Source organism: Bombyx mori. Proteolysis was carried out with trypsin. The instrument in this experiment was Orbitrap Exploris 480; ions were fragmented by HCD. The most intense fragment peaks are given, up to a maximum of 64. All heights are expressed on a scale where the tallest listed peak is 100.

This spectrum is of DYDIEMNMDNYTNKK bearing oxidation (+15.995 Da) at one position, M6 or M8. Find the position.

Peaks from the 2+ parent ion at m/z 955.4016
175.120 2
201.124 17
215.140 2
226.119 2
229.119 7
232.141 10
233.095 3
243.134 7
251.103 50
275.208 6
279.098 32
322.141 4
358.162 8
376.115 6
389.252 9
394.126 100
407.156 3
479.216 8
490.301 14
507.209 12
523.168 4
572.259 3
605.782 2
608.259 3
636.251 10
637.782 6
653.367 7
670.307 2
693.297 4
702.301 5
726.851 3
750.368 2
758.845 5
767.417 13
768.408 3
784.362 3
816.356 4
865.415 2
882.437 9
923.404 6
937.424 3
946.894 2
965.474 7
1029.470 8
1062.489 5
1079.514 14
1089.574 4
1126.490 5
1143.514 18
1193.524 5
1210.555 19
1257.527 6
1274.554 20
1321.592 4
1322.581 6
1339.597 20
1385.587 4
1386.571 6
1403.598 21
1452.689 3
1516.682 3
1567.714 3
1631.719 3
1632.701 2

M8 is the modified position, so the peptide reads DYDIEMNM(+15.99)DNYTNKK. Ion(s) y9++ at 572.259, y8+ at 1029.470 and y9+ at 1143.514: match for M8, no match for M6.

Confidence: near certain, 99%
Ion assignments:
mz,ion
201.12,DI-CO internal
215.14,IE-CO internal
229.12,DI internal
243.13,IE internal
251.10,a2+
275.21,y2+
279.10,b2+
358.16,DIE internal
376.12,b3-H2O+
389.25,y3+
394.13,b3+
479.22,a4+
490.30,y4+
507.21,b4+
572.26,y9++
605.78,y10-CH4SO++
608.26,a5+
636.25,b5+
637.78,y10++
653.37,y5+
670.31,y11-CH4SO++
693.30,y11-H2O++
702.30,y11++
758.85,y12++
784.36,y13-CH4SO++
816.36,y13++
865.42,y7-NH3+
882.44,y7+
923.40,parent-CH4SO++
946.89,parent-NH3++
965.47,y8-CH4SO+
1029.47,y8+
1079.51,y9-CH4SO+
1126.49,y9-NH3+
1143.51,y9+
1210.56,y10-CH4SO+
1257.53,y10-NH3+
1274.55,y10+
1339.60,y11-CH4SO+
1385.59,y11-H2O+
1386.57,y11-NH3+
1403.60,y11+
1452.69,y12-CH4SO+
1516.68,y12+
1567.71,y13-CH4SO+
1631.72,y13+